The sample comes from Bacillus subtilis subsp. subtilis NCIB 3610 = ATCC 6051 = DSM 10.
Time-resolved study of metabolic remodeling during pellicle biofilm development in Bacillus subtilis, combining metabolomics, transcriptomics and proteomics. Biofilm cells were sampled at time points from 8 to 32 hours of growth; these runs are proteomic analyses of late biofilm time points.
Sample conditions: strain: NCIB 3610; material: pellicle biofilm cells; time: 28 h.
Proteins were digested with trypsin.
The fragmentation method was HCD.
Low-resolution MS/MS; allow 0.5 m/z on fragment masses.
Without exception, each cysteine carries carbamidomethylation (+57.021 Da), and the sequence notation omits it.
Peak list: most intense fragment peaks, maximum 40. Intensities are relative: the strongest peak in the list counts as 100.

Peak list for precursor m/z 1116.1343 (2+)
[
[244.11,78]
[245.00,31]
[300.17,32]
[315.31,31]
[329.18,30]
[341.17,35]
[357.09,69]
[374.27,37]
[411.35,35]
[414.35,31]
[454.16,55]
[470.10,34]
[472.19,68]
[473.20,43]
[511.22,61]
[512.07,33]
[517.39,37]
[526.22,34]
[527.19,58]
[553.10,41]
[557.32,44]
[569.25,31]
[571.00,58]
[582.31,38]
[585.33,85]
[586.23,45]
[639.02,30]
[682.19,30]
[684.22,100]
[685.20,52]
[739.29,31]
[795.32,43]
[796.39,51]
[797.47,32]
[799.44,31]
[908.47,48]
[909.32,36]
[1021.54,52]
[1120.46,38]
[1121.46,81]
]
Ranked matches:
  DGALDLVITNVVLLDYTGIVK (very strong, 99%)
Molecular formula: C102H171N23O32
Calculated mass: 2230.2461 Da
Bond coverage: 10 of 20
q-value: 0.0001
Neutral mass: 2230.254 Da
Peak assignments:
[
[244.11,78] "b3"
[245.00,31] "?"
[300.17,32] "?"
[315.31,31] "?"
[329.18,30] "a4"
[341.17,35] "y3-H2O"
[357.09,69] "b4"
[374.27,37] "?"
[411.35,35] "?"
[414.35,31] "?"
[454.16,55] "b5-H2O"
[470.10,34] "?"
[472.19,68] "b5"
[473.20,43] "?"
[511.22,61] "?"
[512.07,33] "?"
[517.39,37] "y5"
[526.22,34] "?"
[527.19,58] "?"
[553.10,41] "?"
[557.32,44] "?"
[569.25,31] "?"
[571.00,58] "?"
[582.31,38] "?"
[585.33,85] "b6"
[586.23,45] "?"
[639.02,30] "?"
[682.19,30] "?"
[684.22,100] "b7"
[685.20,52] "b7 iso1"
[739.29,31] "?"
[795.32,43] "y7"
[796.39,51] "?"
[797.47,32] "?"
[799.44,31] "?"
[908.47,48] "y8"
[909.32,36] "?"
[1021.54,52] "y9"
[1120.46,38] "y10"
[1121.46,81] "?"
]